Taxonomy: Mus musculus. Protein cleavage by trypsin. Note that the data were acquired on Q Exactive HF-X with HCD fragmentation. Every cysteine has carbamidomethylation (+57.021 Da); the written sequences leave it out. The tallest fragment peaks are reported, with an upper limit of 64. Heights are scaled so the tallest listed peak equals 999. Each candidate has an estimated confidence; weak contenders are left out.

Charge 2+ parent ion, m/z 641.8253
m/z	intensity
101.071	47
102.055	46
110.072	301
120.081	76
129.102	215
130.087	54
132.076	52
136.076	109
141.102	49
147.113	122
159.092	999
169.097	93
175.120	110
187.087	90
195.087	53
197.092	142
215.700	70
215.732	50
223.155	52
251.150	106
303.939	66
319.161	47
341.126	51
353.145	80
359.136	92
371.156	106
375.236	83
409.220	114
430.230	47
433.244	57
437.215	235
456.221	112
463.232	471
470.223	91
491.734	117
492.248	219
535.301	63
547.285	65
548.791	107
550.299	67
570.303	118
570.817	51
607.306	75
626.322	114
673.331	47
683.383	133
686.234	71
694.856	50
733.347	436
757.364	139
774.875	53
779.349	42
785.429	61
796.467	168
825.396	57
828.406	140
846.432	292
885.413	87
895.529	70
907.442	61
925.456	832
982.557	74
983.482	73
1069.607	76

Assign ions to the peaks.
y(1) +R (175.120); y(3) +SI (375.236); y(5) +GD (547.285); y(7) +GE (733.347); y(8) +I (846.432); y(9)(2+) +H (492.248); y(10)(2+) +L (548.791); b(4) (437.215); b(5) +I (550.299); a(4) (409.220); immonium E (102.055); immonium H (110.072)

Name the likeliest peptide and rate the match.
ADLHIGEGDSIR (99%)

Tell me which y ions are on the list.
y1, y3, y5, y7, y8, y9 and y10.